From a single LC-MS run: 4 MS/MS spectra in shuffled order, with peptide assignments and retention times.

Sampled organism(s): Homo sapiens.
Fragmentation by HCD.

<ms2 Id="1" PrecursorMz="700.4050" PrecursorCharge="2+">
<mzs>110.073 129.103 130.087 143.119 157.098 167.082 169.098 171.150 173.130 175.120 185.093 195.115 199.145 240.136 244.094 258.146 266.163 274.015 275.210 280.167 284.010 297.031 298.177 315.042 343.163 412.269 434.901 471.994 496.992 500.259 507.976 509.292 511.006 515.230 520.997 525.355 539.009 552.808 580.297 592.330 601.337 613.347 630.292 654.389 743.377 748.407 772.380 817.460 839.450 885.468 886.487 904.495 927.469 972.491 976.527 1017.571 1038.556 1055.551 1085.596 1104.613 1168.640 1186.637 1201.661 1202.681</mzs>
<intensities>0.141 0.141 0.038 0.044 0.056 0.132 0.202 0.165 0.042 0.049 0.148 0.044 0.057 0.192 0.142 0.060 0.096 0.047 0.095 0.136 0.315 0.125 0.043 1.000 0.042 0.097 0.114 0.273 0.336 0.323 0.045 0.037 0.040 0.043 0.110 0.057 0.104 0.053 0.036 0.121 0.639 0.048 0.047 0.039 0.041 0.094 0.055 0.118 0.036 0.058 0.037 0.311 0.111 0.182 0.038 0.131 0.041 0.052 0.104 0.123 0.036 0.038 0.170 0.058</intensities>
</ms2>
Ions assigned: 275.210 y2 +KK, 412.269 y3 +H, 525.355 y4 +L, 654.389 y5 +E, 817.460 y6 +Y, 904.495 y7 +S, 1017.571 y8 +I, 509.292 y8^2, 1104.613 y9 +S, 552.808 y9^2, 1201.661 y10 +P, 601.337 y10^2, 199.145 b2 +VV, 129.103 y1-H2O, 130.087 y1-NH3, 886.487 y7-H2O, 592.330 y10-H2O^2, 171.150 a2, 280.167 internal PSI-H2O, 298.177 internal PSI, 110.073 imm H
Top hit: VVPSISYELHKK
Confidence: 99%
tR = 42.4 min

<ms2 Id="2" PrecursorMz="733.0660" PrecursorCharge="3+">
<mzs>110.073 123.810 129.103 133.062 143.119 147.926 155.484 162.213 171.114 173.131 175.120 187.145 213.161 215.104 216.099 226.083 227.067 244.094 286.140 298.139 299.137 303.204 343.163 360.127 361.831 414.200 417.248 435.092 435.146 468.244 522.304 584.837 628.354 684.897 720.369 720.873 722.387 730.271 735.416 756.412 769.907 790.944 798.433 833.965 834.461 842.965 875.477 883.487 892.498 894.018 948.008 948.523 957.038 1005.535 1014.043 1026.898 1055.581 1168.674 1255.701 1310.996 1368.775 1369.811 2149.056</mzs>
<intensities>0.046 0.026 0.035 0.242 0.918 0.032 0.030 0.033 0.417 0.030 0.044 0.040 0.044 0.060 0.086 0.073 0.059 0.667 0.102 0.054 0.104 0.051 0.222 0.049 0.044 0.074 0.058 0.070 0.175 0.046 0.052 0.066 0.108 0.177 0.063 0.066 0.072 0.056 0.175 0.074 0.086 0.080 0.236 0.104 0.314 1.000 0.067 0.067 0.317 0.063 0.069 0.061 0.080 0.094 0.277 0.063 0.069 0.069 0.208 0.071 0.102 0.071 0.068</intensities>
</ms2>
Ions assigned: 303.204 y3 +GVK, 417.248 y4 +N, 798.433 y7 +PFH, 1055.581 y9 +TR, 1168.674 y10 +L, 584.837 y10^2, 1255.701 y11 +S, 628.354 y11^2, 1368.775 y12 +I, 684.897 y12^2, 735.416 y13^2 +T, 842.965 y15^2 +SQ, 892.498 y16^2 +V, 1014.043 y18^2 +DQ, 171.114 b2 +AV, 286.140 b3 +D, 414.200 b4 +Q, 948.008 b17^2, 129.103 y1-H2O, 790.944 y14-NH3^2, 833.965 y15-H2O^2, 834.461 y15-NH3^2, 883.487 y16-H2O^2, 1005.535 y18-NH3^2, 143.119 a2, 215.104 internal VD, 216.099 internal SQ, 244.094 internal DQ, 343.163 internal VDQ, 110.073 imm H
Top hit: AVDQVSQTISLTRPFHNGVK
Confidence: 99%
tR = 39.5 min

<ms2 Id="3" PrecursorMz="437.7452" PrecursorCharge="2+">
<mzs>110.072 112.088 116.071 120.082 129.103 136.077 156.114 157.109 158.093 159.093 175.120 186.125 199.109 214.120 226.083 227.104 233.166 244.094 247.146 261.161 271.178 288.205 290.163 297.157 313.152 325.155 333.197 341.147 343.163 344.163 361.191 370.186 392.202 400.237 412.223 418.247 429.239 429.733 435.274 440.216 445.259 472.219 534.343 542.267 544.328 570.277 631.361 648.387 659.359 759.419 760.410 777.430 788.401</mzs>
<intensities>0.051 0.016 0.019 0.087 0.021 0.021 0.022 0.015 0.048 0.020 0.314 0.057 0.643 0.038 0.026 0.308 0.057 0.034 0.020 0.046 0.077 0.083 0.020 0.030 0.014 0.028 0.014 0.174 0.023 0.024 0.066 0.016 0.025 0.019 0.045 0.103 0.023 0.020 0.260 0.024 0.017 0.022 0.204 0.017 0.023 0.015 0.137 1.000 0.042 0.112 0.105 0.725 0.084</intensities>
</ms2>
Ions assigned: 175.120 y1 +R, 288.205 y2 +L, 435.274 y3 +F, 534.343 y4 +V, 648.387 y5 +N, 777.430 y6 +E, 227.104 b2 +PE, 341.147 b3 +N, 440.216 b4 +V, 157.109 y1-H2O, 158.093 y1-NH3, 271.178 y2-NH3, 418.247 y3-NH3, 631.361 y5-NH3, 759.419 y6-H2O, 760.410 y6-NH3, 199.109 a2, 313.152 a3, 412.223 a4, 186.125 internal NV-CO, 214.120 internal NV, 226.083 internal EN-H2O, 233.166 internal FL-CO, 244.094 internal EN, 247.146 internal VF, 261.161 internal FL, 325.155 internal ENV-H2O, 343.163 internal ENV, 361.191 internal NVF, 112.088 imm R-NH3, 120.082 imm F
Top hit: PENVFLR
Confidence: 99%
tR = 31.7 min

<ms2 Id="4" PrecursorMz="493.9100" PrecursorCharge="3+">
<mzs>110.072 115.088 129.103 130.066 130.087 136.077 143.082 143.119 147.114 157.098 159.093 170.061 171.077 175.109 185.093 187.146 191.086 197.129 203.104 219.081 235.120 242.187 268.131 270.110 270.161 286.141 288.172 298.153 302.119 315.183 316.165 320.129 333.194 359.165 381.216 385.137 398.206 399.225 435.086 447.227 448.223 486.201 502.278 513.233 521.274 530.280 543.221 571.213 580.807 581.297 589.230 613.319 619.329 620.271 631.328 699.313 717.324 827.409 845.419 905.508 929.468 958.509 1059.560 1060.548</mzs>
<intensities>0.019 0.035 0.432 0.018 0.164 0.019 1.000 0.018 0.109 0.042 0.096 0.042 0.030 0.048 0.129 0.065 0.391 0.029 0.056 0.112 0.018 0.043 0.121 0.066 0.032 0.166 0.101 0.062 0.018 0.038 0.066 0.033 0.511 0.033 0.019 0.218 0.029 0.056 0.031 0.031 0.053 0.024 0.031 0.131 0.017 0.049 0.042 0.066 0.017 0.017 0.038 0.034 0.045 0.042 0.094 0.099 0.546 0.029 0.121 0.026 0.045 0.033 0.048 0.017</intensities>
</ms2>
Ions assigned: 147.114 y1 +K, 333.194 y2 +W, 448.223 y3 +D, 620.271 y5 +GD, 717.324 y6 +P, 359.165 y6^2, 845.419 y7 +K, 958.509 y8 +I, 1059.560 y9 +T, 530.280 y9^2, 580.807 y10^2 +T, 631.328 y11^2 +T, 219.081 b2 +SM, 320.129 b3 +T, 129.103 y1-H2O, 130.087 y1-NH3, 315.183 y2-H2O, 316.165 y2-NH3, 699.313 y6-H2O, 827.409 y7-H2O, 521.274 y9-H2O^2, 302.119 b3-H2O, 191.086 a2, 175.109 internal TT-CO, 185.093 internal TT-H2O, 203.104 internal TT, 242.187 internal IK, 270.110 internal PGD, 385.137 internal PGDD, 398.206 internal KPGD, 159.093 imm W
Top hit: SMTTTIKPGDDWK
Confidence: 90%
tR = 30.3 min